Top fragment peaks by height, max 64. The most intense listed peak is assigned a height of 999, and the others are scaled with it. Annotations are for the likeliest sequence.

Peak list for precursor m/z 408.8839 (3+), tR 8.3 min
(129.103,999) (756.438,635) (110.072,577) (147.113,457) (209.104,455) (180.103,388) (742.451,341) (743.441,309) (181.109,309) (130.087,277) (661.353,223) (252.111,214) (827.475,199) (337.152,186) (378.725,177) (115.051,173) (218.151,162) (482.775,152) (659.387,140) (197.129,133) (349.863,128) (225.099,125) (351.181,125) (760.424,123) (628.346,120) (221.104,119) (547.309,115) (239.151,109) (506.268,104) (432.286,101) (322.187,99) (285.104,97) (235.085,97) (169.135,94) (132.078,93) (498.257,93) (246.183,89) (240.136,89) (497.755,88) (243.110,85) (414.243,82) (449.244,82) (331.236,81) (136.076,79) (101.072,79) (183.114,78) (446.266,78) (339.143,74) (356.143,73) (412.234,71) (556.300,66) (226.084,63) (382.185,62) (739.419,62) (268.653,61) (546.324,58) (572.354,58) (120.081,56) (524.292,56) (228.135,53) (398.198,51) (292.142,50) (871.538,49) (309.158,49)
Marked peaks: Imm-Q at 101.072 | Imm-H at 110.072 | b2 at 115.051 | y1-H2O at 129.103 | y1-NH3 at 130.087 | y1 at 147.113 | y2 at 218.151 | y3 at 331.236 | internal-VNH at 351.181 | y4 at 446.266 | y8(2+) at 449.244 | y9-NH3(2+) at 497.755 | y9-NH3(2+) isotope at 498.257 | y9(2+) at 506.268 | y6 at 661.353 | y7 at 760.424
Best match: GGVNHVSQDLAK 99%
Bonds covered: 9 of 11; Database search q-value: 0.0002; Source protein: Protein FMP32, mitochondrial (FMP32, P43557); Location: 64-75; Organism: Saccharomyces cerevisiae; Precursor neutral mass: 1223.630 Da; Stretches of unproven order: S7-Q8

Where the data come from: Source species: Saccharomyces cerevisiae. Sample conditions: material: mitochondria; genotype: wild type; method: Orbitrap Exploris 480, DDA positive mode. Protease: trypsin. Fragmented by HCD.